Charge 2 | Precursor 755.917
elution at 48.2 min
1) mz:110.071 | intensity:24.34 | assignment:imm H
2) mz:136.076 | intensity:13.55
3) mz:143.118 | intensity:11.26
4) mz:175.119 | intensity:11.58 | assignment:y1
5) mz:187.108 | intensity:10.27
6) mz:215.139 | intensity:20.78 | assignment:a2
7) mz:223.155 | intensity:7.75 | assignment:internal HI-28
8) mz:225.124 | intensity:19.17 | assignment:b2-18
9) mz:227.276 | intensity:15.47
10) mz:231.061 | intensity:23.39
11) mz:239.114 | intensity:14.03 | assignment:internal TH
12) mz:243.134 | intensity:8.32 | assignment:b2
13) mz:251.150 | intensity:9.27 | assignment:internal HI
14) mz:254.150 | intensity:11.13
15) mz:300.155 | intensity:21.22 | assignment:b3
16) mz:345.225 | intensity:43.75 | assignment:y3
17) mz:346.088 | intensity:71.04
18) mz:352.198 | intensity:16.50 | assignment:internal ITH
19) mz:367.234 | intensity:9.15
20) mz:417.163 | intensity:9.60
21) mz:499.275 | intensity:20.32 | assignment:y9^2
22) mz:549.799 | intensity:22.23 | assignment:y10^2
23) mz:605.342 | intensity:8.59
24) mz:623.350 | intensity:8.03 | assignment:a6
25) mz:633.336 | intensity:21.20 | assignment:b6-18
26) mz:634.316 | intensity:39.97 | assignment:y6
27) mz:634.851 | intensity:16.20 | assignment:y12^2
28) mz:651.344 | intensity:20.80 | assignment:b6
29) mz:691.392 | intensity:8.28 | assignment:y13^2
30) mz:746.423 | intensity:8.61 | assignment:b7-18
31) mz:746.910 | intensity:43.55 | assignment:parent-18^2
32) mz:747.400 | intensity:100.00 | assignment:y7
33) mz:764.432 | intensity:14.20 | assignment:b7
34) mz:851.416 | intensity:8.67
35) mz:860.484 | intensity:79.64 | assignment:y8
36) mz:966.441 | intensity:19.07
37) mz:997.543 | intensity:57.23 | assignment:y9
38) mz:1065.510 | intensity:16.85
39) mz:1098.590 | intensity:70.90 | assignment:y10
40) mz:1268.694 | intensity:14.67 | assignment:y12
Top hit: ELGITHIISSDLGR [99%]
Elemental formula: C65H111N19O22
Share of listed intensity explained: 77%
Backbone bonds with an ion: 10 of 13
Observed mass: 1509.819 Da
Probable second peptide in the scan: DDDVVDAEFEEVK (2+, m/z 755.33): b2 = 231.061, b3 = 346.088, y7 = 851.416, y8 = 966.441, y9 = 1065.510

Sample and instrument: Protease for the digest: trypsin. The data were collected using HCD fragmentation.